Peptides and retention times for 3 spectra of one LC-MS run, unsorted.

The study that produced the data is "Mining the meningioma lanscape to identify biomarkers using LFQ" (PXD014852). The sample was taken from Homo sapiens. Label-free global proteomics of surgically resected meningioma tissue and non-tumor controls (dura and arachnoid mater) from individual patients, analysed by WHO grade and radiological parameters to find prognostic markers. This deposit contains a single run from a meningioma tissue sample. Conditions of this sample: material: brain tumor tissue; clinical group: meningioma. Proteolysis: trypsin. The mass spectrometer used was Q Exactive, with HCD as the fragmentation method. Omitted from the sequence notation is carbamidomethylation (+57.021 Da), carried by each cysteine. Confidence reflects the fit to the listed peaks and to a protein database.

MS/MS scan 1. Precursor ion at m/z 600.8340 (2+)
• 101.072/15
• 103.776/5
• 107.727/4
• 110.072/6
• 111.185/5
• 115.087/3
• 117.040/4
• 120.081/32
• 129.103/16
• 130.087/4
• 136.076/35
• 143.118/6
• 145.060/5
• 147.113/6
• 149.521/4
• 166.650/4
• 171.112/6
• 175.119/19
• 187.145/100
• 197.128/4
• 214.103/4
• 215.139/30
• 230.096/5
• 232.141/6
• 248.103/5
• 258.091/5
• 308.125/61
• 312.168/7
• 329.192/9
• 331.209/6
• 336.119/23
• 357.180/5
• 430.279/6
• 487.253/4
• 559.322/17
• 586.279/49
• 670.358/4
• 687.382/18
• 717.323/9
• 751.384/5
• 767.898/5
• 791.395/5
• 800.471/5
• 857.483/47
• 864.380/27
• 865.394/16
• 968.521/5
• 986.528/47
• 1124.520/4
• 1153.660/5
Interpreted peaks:
* 175.119 = y1+ +R
* 232.141 = y2+ +G
* 331.209 = y3+ +V
* 430.279 = y4+ +V
* 559.322 = y5+ +E
* 687.382 = y6+ +Q
* 800.471 = y7+ +L
* 857.483 = y8+ +G
* 986.528 = y9+ +E
* 215.139 = b2+ +TL
* 670.358 = y6-NH3+
* 968.521 = y9-H2O+
* 197.128 = b2-H2O+
* 187.145 = a2+
* 143.118 = internal GL-CO
* 171.112 = internal GL
* 357.180 = internal QEV
* 101.072 = imm. Q
Suggested sequence: TLEGLQEVVGR
Confidence: almost certain, 99%
Elution time: 73.7 minutes

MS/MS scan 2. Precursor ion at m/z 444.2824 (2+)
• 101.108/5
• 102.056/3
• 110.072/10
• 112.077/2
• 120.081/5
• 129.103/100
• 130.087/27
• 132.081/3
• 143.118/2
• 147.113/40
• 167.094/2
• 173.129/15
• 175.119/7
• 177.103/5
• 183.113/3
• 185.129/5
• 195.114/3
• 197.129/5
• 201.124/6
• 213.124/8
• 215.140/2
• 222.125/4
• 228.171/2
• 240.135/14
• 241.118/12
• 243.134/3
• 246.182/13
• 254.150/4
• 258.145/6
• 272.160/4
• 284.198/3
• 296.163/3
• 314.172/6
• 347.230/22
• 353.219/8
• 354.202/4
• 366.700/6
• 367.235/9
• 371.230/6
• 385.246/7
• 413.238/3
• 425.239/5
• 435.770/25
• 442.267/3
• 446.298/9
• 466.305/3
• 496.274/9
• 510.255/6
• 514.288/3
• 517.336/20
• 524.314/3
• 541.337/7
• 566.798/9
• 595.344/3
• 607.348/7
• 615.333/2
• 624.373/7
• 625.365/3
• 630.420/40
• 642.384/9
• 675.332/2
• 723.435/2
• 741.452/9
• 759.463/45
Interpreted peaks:
* 147.113 = y1+ +K
* 246.182 = y2+ +V
* 347.230 = y3+ +T
* 446.298 = y4+ +V
* 517.336 = y5+ +A
* 630.420 = y6+ +I
* 759.463 = y7+ +E
* 258.145 = b2+ +KE
* 371.230 = b3+ +I
* 442.267 = b4+ +A
* 541.337 = b5+ +V
* 642.384 = b6+ +T
* 741.452 = b7+ +V
* 129.103 = y1-H2O+
* 130.087 = y1-NH3+
* 228.171 = y2-H2O+
* 215.140 = y4-NH3++
* 240.135 = b2-H2O+
* 241.118 = b2-NH3+
* 353.219 = b3-H2O+
* 354.202 = b3-NH3+
* 425.239 = b4-NH3+
* 213.124 = b4-NH3++
* 524.314 = b5-NH3+
* 624.373 = b6-H2O+
* 723.435 = b7-H2O+
* 101.108 = a1+
* 435.770 = prec-NH3++
* 173.129 = internal VT-CO
* 183.113 = internal VT-H2O
* 185.129 = internal IA
* 201.124 = internal VT
* 243.134 = internal EI
* 254.150 = internal AVT-H2O
* 272.160 = internal AVT
* 284.198 = internal IAV
* 296.163 = internal EIA-H2O
* 314.172 = internal EIA
* 385.246 = internal IAVT
* 413.238 = internal EIAV
* 102.056 = imm. E
Suggested sequence: KEIAVTVK
Confidence: almost certain, 99%
Elution time: 16.6 minutes

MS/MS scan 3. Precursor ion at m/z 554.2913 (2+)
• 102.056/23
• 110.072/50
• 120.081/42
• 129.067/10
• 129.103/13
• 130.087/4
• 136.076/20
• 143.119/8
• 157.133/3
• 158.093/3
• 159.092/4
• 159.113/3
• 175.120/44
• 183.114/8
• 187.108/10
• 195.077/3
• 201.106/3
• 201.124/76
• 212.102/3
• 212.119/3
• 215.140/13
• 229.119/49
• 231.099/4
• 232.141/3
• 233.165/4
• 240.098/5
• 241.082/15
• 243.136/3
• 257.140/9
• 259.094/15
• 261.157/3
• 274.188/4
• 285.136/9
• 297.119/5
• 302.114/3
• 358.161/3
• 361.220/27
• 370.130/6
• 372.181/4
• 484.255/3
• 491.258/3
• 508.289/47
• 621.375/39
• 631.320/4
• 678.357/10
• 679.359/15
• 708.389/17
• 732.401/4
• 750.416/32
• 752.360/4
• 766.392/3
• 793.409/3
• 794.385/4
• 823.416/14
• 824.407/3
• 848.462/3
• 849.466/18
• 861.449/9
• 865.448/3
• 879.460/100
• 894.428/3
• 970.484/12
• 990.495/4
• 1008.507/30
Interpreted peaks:
* 175.120 = y1+ +R
* 274.188 = y2+ +V
* 361.220 = y3+ +S
* 508.289 = y4+ +F
* 621.375 = y5+ +L
* 750.416 = y6+ +E
* 879.460 = y7+ +E
* 1008.507 = y8+ +E
* 229.119 = b2+ +VE
* 358.161 = b3+ +E
* 158.093 = y1-NH3+
* 491.258 = y4-NH3+
* 732.401 = y6-H2O+
* 861.449 = y7-H2O+
* 990.495 = y8-H2O+
* 201.124 = a2+
* 159.113 = internal SV-CO
* 187.108 = internal SV
* 215.140 = internal EL-CO
* 231.099 = internal EE-CO
* 241.082 = internal EE-H2O
* 243.136 = internal EL
* 259.094 = internal EE
* 102.056 = imm. E
* 120.081 = imm. F
Suggested sequence: VEEELFSVR
Confidence: almost certain, 99%
Elution time: 63.1 minutes